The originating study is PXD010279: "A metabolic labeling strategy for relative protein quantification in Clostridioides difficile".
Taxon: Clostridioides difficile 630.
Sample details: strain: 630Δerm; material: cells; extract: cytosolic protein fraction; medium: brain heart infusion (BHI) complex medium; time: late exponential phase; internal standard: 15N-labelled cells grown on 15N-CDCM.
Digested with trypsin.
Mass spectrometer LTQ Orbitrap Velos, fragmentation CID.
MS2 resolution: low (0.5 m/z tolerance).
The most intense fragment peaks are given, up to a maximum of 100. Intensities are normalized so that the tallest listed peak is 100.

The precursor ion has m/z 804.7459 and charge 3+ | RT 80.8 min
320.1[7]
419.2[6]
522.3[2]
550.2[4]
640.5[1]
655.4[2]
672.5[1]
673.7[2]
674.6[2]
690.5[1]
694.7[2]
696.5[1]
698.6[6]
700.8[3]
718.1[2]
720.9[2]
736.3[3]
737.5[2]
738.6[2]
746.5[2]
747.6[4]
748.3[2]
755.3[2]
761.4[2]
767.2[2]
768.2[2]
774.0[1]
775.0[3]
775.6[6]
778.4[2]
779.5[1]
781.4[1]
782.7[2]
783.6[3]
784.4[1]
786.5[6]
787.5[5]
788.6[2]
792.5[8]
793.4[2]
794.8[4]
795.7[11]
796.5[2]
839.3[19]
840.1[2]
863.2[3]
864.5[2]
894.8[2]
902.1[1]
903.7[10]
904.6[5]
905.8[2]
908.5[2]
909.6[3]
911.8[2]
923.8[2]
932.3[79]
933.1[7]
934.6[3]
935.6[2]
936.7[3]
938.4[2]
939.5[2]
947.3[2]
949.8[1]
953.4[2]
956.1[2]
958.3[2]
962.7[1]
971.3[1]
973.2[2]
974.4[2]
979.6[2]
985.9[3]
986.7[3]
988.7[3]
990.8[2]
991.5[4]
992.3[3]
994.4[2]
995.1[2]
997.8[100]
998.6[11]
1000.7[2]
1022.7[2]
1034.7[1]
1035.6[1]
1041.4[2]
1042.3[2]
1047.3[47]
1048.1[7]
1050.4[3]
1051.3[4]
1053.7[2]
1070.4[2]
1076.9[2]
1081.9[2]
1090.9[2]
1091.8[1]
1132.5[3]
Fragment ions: 997.8: y19^2 | 932.3: y18^2 | 1047.3: y20^2 | 839.3: y16^2 | 903.7: y17^2 | 320.1: b3 | 419.2: b4 | 550.2: b5 | 775.0: y14^2 | 736.3: b7
Leading candidate: DGFVMGEGAGIVILEDLEHALAR 99%
Chemical formula: C106H170N28O34S
Monoisotopic mass: 2411.2155 Da
Explained intensity: 54%
Bonds covered: 6 of 22
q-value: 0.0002
Protein's organism: Clostridioides difficile
Precursor neutral mass: 2411.216 Da